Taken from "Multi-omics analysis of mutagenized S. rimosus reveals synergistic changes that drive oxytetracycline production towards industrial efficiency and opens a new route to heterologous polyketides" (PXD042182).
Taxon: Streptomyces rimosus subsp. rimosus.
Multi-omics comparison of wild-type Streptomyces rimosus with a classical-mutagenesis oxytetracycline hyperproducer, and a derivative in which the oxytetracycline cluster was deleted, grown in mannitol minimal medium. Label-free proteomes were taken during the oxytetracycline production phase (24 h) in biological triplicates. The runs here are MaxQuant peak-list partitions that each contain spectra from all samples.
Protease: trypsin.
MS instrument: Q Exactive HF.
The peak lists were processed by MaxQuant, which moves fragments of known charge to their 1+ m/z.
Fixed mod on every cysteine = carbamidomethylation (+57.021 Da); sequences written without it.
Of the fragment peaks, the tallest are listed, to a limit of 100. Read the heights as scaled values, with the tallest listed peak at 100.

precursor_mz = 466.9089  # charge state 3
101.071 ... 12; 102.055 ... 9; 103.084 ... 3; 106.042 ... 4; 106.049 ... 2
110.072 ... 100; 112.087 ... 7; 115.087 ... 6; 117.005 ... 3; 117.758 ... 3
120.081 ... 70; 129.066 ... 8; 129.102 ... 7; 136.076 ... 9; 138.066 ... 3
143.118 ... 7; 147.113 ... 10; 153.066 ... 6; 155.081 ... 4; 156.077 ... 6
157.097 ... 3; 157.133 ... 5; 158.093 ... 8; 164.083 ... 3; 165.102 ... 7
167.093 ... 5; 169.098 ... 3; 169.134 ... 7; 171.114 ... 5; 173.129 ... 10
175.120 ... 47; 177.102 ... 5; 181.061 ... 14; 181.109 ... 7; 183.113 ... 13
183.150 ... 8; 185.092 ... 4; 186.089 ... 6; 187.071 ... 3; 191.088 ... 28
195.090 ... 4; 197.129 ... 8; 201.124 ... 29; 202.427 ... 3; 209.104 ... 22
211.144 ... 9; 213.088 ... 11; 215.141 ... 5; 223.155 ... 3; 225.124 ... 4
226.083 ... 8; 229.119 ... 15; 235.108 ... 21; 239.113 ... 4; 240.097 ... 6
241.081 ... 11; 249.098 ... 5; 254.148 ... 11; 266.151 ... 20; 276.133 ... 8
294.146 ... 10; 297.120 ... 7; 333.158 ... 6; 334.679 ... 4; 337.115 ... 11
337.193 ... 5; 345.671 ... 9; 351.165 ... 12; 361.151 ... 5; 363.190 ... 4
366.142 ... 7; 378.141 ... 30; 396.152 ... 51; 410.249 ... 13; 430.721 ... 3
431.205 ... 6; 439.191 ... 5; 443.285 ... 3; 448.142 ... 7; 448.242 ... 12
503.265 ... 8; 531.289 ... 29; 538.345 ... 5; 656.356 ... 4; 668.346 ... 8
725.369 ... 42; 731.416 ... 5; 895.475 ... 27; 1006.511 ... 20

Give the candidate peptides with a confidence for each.
1. IDFQGIGHGALDR (prob. 99%)

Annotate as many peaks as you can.
101.071 is immonium Q | 110.072 is immonium H | 112.087 is immonium R-NH3 | 120.081 is immonium F | 129.066 is int(GA) | 143.118 is int(GI-CO) | 158.093 is y1-NH3 | 167.093 is int(GH-CO) | 171.114 is int(GI) | 175.120 is y1 | 186.089 is int(QG) | 195.090 is int(GH) | 201.124 is a2 | 229.119 is b2 | 266.151 is y5^2 | 276.133 is int(FQ) | 333.158 is int(FQG) | 334.679 is y6^2 | 363.190 is y7^2 | 448.242 is y9^2 | 503.265 is y10-H2O^2 | 531.289 is y5 | 668.346 is y6 | 725.369 is y7 | 895.475 is y9 | 1006.511 is y10-NH3

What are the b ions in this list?
b2.

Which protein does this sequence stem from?
Ser or Arg-related nuclear matrix protein (SRIMR7_12400, A0ABY3YZN4), residues 45 to 57.

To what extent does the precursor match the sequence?
Calculation gives m/z 466.9090, hence an error of -0.2 ppm.